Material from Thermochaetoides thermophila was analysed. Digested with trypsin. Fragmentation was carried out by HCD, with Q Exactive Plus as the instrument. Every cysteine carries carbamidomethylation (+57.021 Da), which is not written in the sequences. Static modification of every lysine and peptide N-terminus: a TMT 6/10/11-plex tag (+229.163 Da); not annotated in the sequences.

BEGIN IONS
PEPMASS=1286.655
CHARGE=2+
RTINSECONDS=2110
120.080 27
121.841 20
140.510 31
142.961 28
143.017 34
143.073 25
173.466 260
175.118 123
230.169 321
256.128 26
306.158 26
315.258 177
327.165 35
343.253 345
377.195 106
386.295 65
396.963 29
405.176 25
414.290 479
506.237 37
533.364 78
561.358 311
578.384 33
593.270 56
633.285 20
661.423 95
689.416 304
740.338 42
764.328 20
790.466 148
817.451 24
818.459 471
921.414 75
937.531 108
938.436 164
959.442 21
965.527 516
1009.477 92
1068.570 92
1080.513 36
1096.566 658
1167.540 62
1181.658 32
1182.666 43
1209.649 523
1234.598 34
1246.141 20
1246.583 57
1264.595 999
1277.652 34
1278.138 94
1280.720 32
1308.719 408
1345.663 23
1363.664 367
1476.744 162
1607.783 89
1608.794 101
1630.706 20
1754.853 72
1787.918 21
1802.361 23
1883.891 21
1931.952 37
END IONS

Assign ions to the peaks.
1264.60 = y12; 1096.57 = b7; 1209.65 = b8; 965.53 = b6; 414.29 = b2; 818.46 = b5; 1308.72 = b9; 1363.66 = y13; 343.25 = b1; 230.17 = tag ion; 561.36 = b3; 689.42 = b4; 315.26 = a1; 938.44 = y8; 1476.74 = y14; 790.47 = a5; 175.12 = y1; 937.53 = a6; 377.20 = y3; 1608.79 = y15 iso1; 661.42 = a4; 1278.14 = precursor-NH3²⁺; 1009.48 = y9; 1068.57 = a7; 1607.78 = y15; 533.36 = a3; 921.41 = y8-NH3; 1754.85 = y16; 386.30 = a2; 1167.54 = y11; 1246.58 = y12-H2O; 593.27 = y5; 1182.67 = a8 iso1; 740.34 = y6; 506.24 = y4; 1080.51 = y10; 327.17 = PSAA internal; 1277.65 = precursor-H2O²⁺; 1181.66 = a8; 1280.72 = a9; 120.08 = immonium F; 306.16 = y2; 256.13 = PSA internal; 405.18 = FQE internal; 1345.66 = y13-H2O; 1883.89 = y17; 633.29 = PTFSEA internal

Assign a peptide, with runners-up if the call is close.
LAFQEFMIVPSAAPTFSEAMR
Match confidence: 99%

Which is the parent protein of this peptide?
Enolase (CTHT_0067300, G0SGR6, Chaetomium thermophilum), residues 164 to 184.